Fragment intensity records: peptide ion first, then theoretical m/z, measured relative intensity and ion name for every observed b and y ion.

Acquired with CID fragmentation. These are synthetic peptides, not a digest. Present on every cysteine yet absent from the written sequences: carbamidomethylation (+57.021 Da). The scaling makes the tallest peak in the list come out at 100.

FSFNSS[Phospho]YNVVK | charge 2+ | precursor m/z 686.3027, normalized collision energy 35
-----
235.108 : 15.0 b2
246.181 : 26.0 y2
345.250 : 12.0 y3
382.176 : 3.0 b3
438.697 : 4.0 y7²⁺
459.293 : 28.0 y4
496.219 : 32.0 b4
569.252 : 100.0 y9²⁺
583.251 : 16.0 b5
612.768 : 17.0 y10²⁺
622.356 : 29.0 y5
750.249 : 3.0 b6
789.354 : 28.0 y6
876.386 : 39.0 y7
913.313 : 4.0 b7
990.429 : 43.0 y8
1027.356 : 5.0 b8
1126.424 : 12.0 b9
1137.498 : 26.0 y9
1224.530 : 6.0 y10
1225.493 : 11.0 b10
-----

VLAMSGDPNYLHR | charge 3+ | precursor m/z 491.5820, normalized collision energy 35
-----
213.160 : 9.0 b2
284.197 : 2.0 b3
400.214 : 8.0 y6²⁺
415.237 : 1.0 b4
529.754 : 6.0 y9²⁺
595.275 : 8.0 y10²⁺
630.793 : 100.0 y11²⁺
674.318 : 2.0 b7
687.335 : 6.0 y12²⁺
799.421 : 2.0 y6
-----

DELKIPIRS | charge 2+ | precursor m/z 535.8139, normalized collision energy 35
-----
243.632 : 2.0 b4²⁺
245.077 : 19.0 b2
262.151 : 2.0 y2
357.237 : 5.0 y6²⁺
358.161 : 12.0 b3
375.235 : 2.0 y3
405.242 : 1.0 b7²⁺
413.779 : 37.0 y7²⁺
472.288 : 100.0 y4
478.300 : 12.0 y8²⁺
483.293 : 10.0 b8²⁺
486.256 : 11.0 b4
585.372 : 58.0 y5
599.340 : 28.0 b5
696.393 : 2.0 b6
713.467 : 24.0 y6
809.477 : 1.0 b7
826.551 : 4.0 y7
-----

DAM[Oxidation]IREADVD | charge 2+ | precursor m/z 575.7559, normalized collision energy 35
-----
187.071 : 2.0 b2
233.113 : 5.0 y2
334.107 : 3.0 b3
348.140 : 3.0 y3
419.177 : 1.0 y4
447.191 : 2.0 b4
459.703 : 8.0 b8²⁺
482.724 : 4.0 y8²⁺
509.237 : 100.0 b9²⁺
518.242 : 3.0 y9²⁺
548.220 : 3.0 y5
603.292 : 4.0 b5
704.321 : 5.0 y6
732.334 : 3.0 b6
803.372 : 12.0 b7
817.405 : 4.0 y7
918.399 : 25.0 b8
1017.467 : 3.0 b9
-----

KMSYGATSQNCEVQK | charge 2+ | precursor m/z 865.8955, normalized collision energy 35
-----
275.171 : 4.8 y2
374.240 : 19.4 y3
477.721 : 4.8 b9²⁺
496.727 : 1.6 y8²⁺
503.282 : 11.3 y4
510.238 : 9.7 b4
534.743 : 6.5 b10²⁺
567.260 : 16.1 b5
582.769 : 4.8 y10²⁺
611.280 : 3.2 y11²⁺
638.297 : 29.0 b6
663.313 : 29.0 y5
679.279 : 12.9 b12²⁺
728.813 : 8.1 b13²⁺
736.328 : 11.3 y13²⁺
739.344 : 11.3 b7
777.356 : 37.1 y6
792.843 : 21.0 b14²⁺
801.848 : 100.0 y14²⁺
826.376 : 95.2 b8
905.415 : 3.2 y7
954.435 : 8.1 b9
992.447 : 51.6 y8
1068.478 : 11.3 b10
1093.494 : 70.9 y9
1164.531 : 19.4 y10
1221.553 : 46.8 y11
1228.509 : 4.8 b11
1357.551 : 30.6 b12
1384.616 : 27.4 y12
1456.620 : 29.0 b13
1471.648 : 46.8 y13
1584.678 : 24.2 b14
1602.689 : 16.1 y14
-----

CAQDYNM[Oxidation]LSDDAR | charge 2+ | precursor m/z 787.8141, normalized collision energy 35
-----
232.075 : 4.0 b2
246.156 : 22.0 y2
360.134 : 20.0 b3
361.183 : 14.0 y3
469.206 : 3.0 y8²⁺
475.161 : 21.0 b4
476.210 : 31.0 y4
550.737 : 1.0 y9²⁺
563.242 : 84.0 y5
638.224 : 26.0 b5
672.280 : 49.0 y11²⁺
676.326 : 50.0 y6
707.799 : 6.0 y12²⁺
752.267 : 19.0 b6
823.361 : 34.0 y7
899.302 : 15.0 b7
937.404 : 100.0 y8
1012.386 : 25.0 b8
1099.418 : 13.0 b9
1100.468 : 54.0 y9
1214.445 : 9.0 b10
1215.495 : 77.0 y10
1329.472 : 16.0 b11
1343.553 : 23.0 y11
1400.509 : 11.0 b12
-----

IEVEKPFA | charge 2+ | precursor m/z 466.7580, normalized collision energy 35
-----
243.134 : 55.0 b2
334.176 : 4.0 y3
342.202 : 7.0 b3
345.695 : 3.0 y6²⁺
410.216 : 4.0 y7²⁺
422.234 : 5.0 b7²⁺
591.314 : 18.0 y5
690.382 : 100.0 y6
819.425 : 6.0 y7
843.461 : 2.0 b7
-----

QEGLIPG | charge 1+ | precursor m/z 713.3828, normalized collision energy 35
-----
258.108 : 5.3 b2
286.176 : 5.3 y3
428.214 : 13.2 b4
456.282 : 60.5 y5
541.298 : 100.0 b5
585.324 : 26.3 y6
638.351 : 5.3 b6
-----

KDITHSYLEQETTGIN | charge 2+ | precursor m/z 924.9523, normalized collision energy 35
-----
404.214 : 1.0 y4
458.261 : 1.0 b4
505.262 : 2.0 y5
595.320 : 6.0 b5
672.825 : 2.0 b11²⁺
682.352 : 3.0 b6
723.349 : 3.0 b12²⁺
762.363 : 4.0 y7
773.873 : 12.0 b13²⁺
802.384 : 25.0 b14²⁺
803.391 : 2.0 y14²⁺
845.415 : 24.0 b7
858.926 : 100.0 b15²⁺
860.905 : 4.0 y15²⁺
891.405 : 2.0 y8
958.499 : 11.0 b8
1004.490 : 2.0 y9
1087.542 : 12.0 b9
1167.553 : 2.0 y10
1215.600 : 8.0 b10
1254.585 : 1.0 y11
1344.643 : 8.0 b11
1391.644 : 2.0 y12
1445.691 : 5.0 b12
1492.691 : 1.0 y13
1546.738 : 2.0 b13
1605.776 : 1.0 y14
-----

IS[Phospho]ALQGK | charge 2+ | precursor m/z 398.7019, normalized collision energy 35
-----
147.113 : 7.0 y1
204.134 : 45.0 y2
223.142 : 1.0 y4²⁺
258.661 : 1.0 y5²⁺
281.090 : 40.0 b2
332.193 : 33.0 y3
342.160 : 28.0 y6²⁺
352.127 : 10.0 b3
445.277 : 32.0 y4
465.211 : 16.0 b4
516.314 : 100.0 y5
593.269 : 14.0 b5
650.291 : 2.0 b6
683.312 : 88.0 y6
-----

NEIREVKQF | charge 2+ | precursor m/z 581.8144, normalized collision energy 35
-----
244.093 : 5.0 b2
294.145 : 15.0 y2
357.177 : 3.0 b3
403.730 : 1.0 y6²⁺
422.240 : 11.0 y3
435.246 : 5.0 b7²⁺
460.272 : 28.0 y7²⁺
499.275 : 91.0 b8²⁺
513.278 : 4.0 b4
521.308 : 7.0 y4
524.793 : 4.0 y8²⁺
642.321 : 13.0 b5
650.351 : 1.0 y5
741.389 : 29.0 b6
806.452 : 6.0 y6
869.484 : 100.0 b7
919.536 : 7.0 y7
-----